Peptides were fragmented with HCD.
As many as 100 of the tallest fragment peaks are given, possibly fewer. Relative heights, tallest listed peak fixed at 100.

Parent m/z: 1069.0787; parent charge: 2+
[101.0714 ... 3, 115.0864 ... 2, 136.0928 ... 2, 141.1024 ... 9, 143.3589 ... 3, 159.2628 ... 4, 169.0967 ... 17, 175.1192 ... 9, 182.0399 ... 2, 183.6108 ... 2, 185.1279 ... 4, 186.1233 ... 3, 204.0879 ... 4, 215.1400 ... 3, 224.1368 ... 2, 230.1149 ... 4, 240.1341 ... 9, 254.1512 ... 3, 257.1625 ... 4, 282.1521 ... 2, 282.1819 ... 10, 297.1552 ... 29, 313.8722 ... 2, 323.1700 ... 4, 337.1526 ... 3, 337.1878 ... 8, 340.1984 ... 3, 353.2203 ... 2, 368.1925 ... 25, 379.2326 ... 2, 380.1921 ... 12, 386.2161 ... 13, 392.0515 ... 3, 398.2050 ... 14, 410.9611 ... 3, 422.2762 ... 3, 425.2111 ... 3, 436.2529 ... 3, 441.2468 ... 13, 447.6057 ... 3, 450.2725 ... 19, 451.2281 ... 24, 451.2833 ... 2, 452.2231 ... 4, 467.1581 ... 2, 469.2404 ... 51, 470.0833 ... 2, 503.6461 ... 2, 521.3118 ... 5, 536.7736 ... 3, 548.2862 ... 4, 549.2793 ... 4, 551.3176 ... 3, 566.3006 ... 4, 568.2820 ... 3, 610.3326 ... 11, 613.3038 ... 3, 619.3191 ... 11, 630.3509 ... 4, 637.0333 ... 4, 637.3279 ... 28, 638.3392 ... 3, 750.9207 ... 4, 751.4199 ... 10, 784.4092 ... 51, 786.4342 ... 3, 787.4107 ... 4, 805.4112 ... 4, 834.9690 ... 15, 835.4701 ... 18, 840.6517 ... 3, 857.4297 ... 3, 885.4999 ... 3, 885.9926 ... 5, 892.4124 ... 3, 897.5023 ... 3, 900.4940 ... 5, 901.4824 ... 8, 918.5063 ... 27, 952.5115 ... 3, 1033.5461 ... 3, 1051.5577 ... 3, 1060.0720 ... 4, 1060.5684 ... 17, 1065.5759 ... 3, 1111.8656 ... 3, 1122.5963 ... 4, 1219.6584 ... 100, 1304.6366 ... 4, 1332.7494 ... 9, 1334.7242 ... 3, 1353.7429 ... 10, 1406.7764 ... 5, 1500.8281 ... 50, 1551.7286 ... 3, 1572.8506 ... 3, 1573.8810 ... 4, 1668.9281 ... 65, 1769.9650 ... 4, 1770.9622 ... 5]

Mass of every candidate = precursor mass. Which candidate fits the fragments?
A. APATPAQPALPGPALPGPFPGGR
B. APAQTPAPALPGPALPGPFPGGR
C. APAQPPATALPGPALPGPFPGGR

(B)

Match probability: 0.99
Annotation: Imm-Q 101.0714 | a2 141.1024 | b2 169.0967 | y1 175.1192 | internal-AL 185.1279 | internal-QT 230.1149 | b3 240.1341 | internal-PAL 282.1819 | internal-PAQ 297.1552 | internal-PGPA 323.1700 | internal-PAPA 337.1878 | a4 340.1984 | internal-APAL 353.2203 | b4 368.1925 | internal-PALP 379.2326 | y4 386.2161 | internal-PAQT 398.2050 | internal-PALPG 436.2529 | a5 441.2468 | internal-PAPAL 450.2725 | b5-H2O 451.2281 | b5 469.2404 | b6-H2O 548.2862 | b6 566.3006 | y13++ 610.3326 | y6-NH3 613.3038 | b7-H2O 619.3191 | b7 637.3279 | y16++ 750.9207 | y8 784.4092 | y17++ 786.4342 | b9-H2O 787.4107 | b9 805.4112 | y18++ 834.9690 | y18++ M+1 835.4701 | y19++ 885.4999 | y9 897.5023 | b10-H2O 900.4940 | b10-NH3 901.4824 | b10 918.5063 | y22++ 1033.5461 | parent-H2O++ 1060.0720 | parent-NH3++ 1060.5684 | y11 1065.5759 | y12 1122.5963 | y13 1219.6584 | y14 1332.7494 | b15 1353.7429 | y16 1500.8281 | y18 1668.9281 | y19 1769.9650 | y19 M+1 1770.9622